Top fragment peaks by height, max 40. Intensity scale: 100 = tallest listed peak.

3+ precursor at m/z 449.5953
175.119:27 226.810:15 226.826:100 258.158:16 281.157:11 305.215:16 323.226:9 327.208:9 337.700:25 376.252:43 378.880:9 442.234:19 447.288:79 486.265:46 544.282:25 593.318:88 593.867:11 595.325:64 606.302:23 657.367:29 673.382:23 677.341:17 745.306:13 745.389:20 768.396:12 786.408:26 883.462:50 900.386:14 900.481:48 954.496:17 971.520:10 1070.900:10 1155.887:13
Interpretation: [+304.2071]-AAPEITRER - almost certain, 99%
Modifications: a TMTpro tag on the N-terminus; Error: +0.2 ppm; Share of listed intensity explained: 53%; Bonds covered: 5 of 8; Measured neutral mass: 1345.764 Da; Order not fixed by the main ion series: P3-E4, T6-E8
Annotated peaks: 447.288 b2, 883.462 y7-NH3, 900.481 y7, 486.265 y8 2+, 376.252 b1, 657.367 y5-NH3, 175.119 y1, 786.408 y6-NH3, 544.282 y4-NH3, 337.700 y5 2+, 673.382 b4, 442.234 y7-NH3 2+, 954.496 y8-NH3, 305.215 tag ion, 281.157 y4 2+, 971.520 y8

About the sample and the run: Proteins were cut into peptides with trypsin. Acquisition instrument: Orbitrap Fusion Lumos.